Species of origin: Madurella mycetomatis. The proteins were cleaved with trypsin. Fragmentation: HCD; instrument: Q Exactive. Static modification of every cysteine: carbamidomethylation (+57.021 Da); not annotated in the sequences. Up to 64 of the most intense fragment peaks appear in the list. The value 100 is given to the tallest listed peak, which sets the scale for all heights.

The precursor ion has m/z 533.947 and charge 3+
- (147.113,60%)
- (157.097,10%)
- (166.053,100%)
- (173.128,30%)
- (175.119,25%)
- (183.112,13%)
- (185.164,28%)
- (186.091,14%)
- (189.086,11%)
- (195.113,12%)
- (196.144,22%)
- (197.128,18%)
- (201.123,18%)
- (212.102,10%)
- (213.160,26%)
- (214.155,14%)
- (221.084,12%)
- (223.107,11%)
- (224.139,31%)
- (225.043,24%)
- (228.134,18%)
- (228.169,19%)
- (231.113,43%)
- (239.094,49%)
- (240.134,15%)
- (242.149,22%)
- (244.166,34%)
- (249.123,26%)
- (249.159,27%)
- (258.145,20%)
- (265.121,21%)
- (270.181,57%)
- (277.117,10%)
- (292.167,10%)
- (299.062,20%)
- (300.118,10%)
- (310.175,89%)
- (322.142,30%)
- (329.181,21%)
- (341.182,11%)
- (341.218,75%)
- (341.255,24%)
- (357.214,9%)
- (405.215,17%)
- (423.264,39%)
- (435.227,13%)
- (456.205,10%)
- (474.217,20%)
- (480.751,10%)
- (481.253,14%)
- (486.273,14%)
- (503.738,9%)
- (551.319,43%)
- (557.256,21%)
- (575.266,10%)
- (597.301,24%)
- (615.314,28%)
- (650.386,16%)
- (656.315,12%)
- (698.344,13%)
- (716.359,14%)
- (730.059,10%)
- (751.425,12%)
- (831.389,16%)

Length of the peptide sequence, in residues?
Its length is 13 residues.

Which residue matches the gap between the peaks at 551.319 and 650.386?
That is a gap of 99.067, so it matches valine (V) (residue mass 99.068).

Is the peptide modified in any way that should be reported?
No modifications to list.

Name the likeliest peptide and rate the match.
EFVKETDTVQLYK
Assignment confidence: secure
Other contenders: none

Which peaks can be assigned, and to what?
147.113 is y1; 249.123 is a2; 277.117 is b2; 292.167 is y2-H2O; 310.175 is y2; 329.181 is internal TVQ; 341.218 is internal VQL; 357.214 is internal VKE; 405.215 is internal QLY; 423.264 is y3; 474.217 is internal KETD; 486.273 is b4-H2O; 551.319 is y4; 615.314 is b5-H2O; 650.386 is y5; 716.359 is b6-H2O; 751.425 is y6; 831.389 is b7-H2O